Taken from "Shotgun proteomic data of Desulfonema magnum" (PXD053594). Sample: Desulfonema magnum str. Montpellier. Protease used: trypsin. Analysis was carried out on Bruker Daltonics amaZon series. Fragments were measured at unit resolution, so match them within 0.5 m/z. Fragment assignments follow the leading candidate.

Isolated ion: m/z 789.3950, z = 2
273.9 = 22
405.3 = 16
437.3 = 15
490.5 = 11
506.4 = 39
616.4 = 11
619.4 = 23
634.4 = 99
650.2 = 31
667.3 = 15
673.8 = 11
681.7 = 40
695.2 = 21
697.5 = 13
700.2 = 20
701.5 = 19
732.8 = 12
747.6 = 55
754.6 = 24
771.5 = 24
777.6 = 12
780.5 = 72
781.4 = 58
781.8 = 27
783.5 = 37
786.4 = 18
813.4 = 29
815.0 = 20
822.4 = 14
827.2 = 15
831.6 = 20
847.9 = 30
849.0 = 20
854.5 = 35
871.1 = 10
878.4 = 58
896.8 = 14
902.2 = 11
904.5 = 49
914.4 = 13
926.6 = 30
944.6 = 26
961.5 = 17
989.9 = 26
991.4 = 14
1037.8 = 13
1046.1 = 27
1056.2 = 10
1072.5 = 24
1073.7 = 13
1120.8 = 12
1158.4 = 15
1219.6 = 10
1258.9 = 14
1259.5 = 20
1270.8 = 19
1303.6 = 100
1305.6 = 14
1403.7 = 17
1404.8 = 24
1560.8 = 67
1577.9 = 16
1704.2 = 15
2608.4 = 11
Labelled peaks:
  405.3 y3 +MVR
  506.4 y4 +T
  634.4 y5 +Q
  747.6 y6 +I
  878.4 y7 +M
  991.4 y8 +L
  732.8 y12++
  700.2 b6
  831.6 b7 +M
  944.6 b8 +I
  1072.5 b9 +Q
  1403.7 b12 +TMV
  813.4 b7-H2O
  926.6 b8-H2O
  780.5 parent-H2O++
  1073.7 b9 iso1
Candidate: LTDEQLMIQTMVR
How sure: 0.99
Molecular formula: C66H116N18O22S2
Precursor error: -12.6 ppm
Bond coverage: 8 of 12
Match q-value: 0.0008
Protein match: Cyclohex-1-ene-1-carbonyl-CoA dehydrogenase (bcd, A0A975BPD5)
Position in protein: 8-20
Taxon: Desulfonema magnum
Measured neutral mass: 1576.775 Da